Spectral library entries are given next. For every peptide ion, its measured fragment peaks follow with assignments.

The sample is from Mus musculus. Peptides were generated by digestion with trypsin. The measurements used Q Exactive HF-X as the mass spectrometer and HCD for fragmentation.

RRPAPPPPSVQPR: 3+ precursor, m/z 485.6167
110.072	46	?
129.102	100	?
130.086	35	?
147.113	35	?
169.097	26	?
175.120	13	y1
203.103	12	?
239.150	11	?
240.133	11	?
268.165	12	?
278.154	10	?
289.680	12	b5^2
338.209	21	b6^2
383.750	44	?
386.732	11	b7^2
483.231	26	?
499.336	31	?
531.758	15	?
574.301	19	?
588.298	13	?
598.405	10	?
601.366	5	?
602.328	6	?
658.342	9	?
669.443	8	?
683.384	21	y6
713.417	12	?
730.410	25	?
766.493	23	?
780.435	18	y7
828.397	2	?
858.505	6	?
877.485	6	y8
889.455	1	?
925.432	1	?
965.452	4	?
974.538	2	y9
1010.542	3	?
1038.530	3	?
1142.610	2	y11
1175.594	1	?
Est. probability: 0.99